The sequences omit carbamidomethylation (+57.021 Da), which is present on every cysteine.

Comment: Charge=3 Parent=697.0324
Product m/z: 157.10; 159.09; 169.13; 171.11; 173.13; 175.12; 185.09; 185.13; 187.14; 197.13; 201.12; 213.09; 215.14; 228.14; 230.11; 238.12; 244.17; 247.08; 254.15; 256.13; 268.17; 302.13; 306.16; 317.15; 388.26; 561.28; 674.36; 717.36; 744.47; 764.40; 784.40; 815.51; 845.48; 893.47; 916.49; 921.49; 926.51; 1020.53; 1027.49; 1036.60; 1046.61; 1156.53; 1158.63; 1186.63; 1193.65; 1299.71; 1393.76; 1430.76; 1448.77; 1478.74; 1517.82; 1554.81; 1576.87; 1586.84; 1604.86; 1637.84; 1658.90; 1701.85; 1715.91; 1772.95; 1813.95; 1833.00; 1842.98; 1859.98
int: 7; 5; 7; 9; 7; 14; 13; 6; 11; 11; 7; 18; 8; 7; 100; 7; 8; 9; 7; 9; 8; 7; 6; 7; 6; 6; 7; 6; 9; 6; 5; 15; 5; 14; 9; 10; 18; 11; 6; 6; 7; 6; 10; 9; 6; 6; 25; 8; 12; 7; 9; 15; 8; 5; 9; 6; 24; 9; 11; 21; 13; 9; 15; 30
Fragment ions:
  230.11 y2
  317.15 y3
  185.09 b2
  256.13 b3
  561.28 b6
  674.36 b7
  1448.77 b14
  1658.90 b16
  1715.91 b17
  1772.95 b18
  1859.98 b19
  213.09 y2-NH3
  238.12 b3-H2O
  1430.76 b14-H2O
  764.40 b15-H2O++
  921.49 b19-H2O++
  157.10 a2
  228.14 a3
  171.11 internal-IG
  173.13 internal-SL-CO
  201.12 internal-SL
  268.17 internal-PIG
  306.16 internal-PAH
Ranked matches: {"SPAPAHLFSLRPSSPIGGSPN": "90%"}
Modifications: none
Theoretical neutral mass: 2088.0752 Da
Mass error: +0.1 ppm
Explained intensity: 47%
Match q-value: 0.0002
Protein match: Alpha-1,4-glucan:maltose-1-phosphate maltosyltransferase (glgE1, A0ABY3YY71)
Protein positions: 674-694
Observed mass: 2088.075 Da
Order not shown by the fragments: S1-P2, P4-H6, F8-S14, P15-I16, P20-N21

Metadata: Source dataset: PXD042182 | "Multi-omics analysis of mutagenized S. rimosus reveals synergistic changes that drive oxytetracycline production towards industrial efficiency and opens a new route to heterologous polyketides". The sample was obtained from Streptomyces rimosus subsp. rimosus. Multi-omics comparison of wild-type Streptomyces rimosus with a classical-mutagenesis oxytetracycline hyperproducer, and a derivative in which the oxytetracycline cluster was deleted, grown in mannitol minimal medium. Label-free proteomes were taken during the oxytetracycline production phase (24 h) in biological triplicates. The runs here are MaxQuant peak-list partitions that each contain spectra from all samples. Sample conditions: material: cells. Proteolysis: trypsin. The peptides were measured on Q Exactive HF. The software merged each recognised isotope cluster into one peak at charge 1.